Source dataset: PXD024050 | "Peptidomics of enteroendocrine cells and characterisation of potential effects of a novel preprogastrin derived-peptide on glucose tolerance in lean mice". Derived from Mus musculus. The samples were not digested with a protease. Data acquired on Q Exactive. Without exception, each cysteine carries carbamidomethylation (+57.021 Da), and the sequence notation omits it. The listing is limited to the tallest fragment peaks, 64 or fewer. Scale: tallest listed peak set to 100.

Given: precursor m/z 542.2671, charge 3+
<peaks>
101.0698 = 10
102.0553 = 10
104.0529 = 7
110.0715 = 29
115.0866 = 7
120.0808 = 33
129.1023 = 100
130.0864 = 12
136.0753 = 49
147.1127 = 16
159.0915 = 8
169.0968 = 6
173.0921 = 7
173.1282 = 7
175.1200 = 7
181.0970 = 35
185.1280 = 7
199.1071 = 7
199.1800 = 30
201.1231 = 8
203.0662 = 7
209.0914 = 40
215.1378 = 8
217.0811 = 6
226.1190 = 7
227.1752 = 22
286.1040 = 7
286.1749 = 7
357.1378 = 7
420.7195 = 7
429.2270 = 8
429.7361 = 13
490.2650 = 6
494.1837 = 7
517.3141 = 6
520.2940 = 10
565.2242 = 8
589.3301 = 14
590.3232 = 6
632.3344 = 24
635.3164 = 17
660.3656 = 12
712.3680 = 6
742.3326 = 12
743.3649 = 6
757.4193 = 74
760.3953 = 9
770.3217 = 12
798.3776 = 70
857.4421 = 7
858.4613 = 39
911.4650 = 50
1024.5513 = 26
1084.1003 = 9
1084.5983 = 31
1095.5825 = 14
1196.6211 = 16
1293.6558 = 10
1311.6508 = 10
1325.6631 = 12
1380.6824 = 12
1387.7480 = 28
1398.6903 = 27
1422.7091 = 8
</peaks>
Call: EPSDTALLYDNMKK
Match probability: 99%
Mods: none
Elemental formula: C70H113N17O25S
Calculated monoisotopic mass: 1623.7814 Da
Precursor mass error: -1.2 ppm
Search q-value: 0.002
Source protein: Anterior gradient protein 2 homolog (Agr2, O88312)
Protein positions: 153-166
Species: Mus musculus
Fragment ions: 147.1127 (y1+) | 520.2940 (y4+) | 635.3164 (y5+) | 798.3776 (y6+) | 911.4650 (y7+) | 1024.5513 (y8+) | 1095.5825 (y9+) | 1196.6211 (y10+) | 1311.6508 (y11+) | 1398.6903 (y12+) | 129.1023 (y1-H2O+) | 130.0864 (y1-NH3+) | 1293.6558 (y11-H2O+) | 1380.6824 (y12-H2O+) | 209.0914 (b2-H2O+) | 102.0553 (a1+) | 199.1071 (a2+) | 286.1749 (TAL internal) | 104.0529 (imm. M) | 136.0753 (imm. Y)